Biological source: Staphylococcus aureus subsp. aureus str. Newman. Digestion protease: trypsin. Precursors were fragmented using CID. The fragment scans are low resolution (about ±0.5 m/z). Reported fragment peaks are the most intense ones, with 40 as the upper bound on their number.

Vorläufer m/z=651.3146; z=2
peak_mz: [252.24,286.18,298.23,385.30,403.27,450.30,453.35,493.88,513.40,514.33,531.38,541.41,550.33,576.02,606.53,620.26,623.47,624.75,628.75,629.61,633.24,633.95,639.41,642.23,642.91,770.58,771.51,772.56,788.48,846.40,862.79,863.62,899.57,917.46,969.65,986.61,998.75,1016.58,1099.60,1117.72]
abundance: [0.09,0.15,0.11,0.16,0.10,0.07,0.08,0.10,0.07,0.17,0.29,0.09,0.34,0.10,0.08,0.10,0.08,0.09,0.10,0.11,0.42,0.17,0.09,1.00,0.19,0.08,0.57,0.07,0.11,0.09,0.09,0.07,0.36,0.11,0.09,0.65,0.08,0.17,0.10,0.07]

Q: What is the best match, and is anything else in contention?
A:
1. DSLSQEQEVTR[Label:13C(6)15N(4)] - 0.99

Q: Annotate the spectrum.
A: 986.61 -> y8, 771.51 -> y6, 899.57 -> y7, 550.33 -> y9++, 531.38 -> b5, 514.33 -> y4, 1016.58 -> b9, 385.30 -> y3 or b4-H2O, 286.18 -> y2, 298.23 -> b3-H2O, 788.48 -> b7, 917.46 -> b8, 403.27 -> b4, 493.88 -> y8++, 1099.60 -> y9 or b10-H2O, 541.41 -> y9-H2O++, 770.58 -> b7-H2O, 513.40 -> b5-H2O, 1117.72 -> b10, 772.56 -> y6 isotope, 450.30 -> y7++